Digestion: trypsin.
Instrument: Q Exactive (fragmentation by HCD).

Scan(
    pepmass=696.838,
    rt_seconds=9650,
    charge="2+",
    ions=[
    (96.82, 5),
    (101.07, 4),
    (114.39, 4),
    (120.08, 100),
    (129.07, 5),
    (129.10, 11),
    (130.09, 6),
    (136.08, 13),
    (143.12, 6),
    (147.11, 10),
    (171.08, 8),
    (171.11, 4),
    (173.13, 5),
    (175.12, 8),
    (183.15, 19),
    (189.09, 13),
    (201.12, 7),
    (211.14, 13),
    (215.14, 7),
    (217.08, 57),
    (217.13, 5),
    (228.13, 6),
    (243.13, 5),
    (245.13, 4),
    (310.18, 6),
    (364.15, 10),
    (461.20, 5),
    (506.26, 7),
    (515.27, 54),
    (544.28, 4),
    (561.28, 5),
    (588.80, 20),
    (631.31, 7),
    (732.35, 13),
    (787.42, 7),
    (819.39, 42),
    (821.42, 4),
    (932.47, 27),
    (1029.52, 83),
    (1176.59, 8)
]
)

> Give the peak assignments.
120.08 = immonium F; 129.10 = y1-H2O; 130.09 = y1-NH3; 136.08 = immonium Y; 147.11 = y1; 173.13 = int. LS-CO; 183.15 = int. PL-CO; 189.09 = a2; 201.12 = int. LS; 211.14 = int. PL; 217.08 = b2; 217.13 = int. FP-CO; 245.13 = int. FP; 310.18 = y2; 364.15 = b3; 461.20 = b4; 506.26 = y9-H2O^2+; 515.27 = y9^2+; 544.28 = y4; 588.80 = y10^2+; 631.31 = y5; 732.35 = y6; 819.39 = y7; 932.47 = y8; 1029.52 = y9; 1176.59 = y10

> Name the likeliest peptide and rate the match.
TDFPLSTSSFYK - 99%

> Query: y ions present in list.
y1, y2, y4, y5, y6, y7, y8, y9 and y10.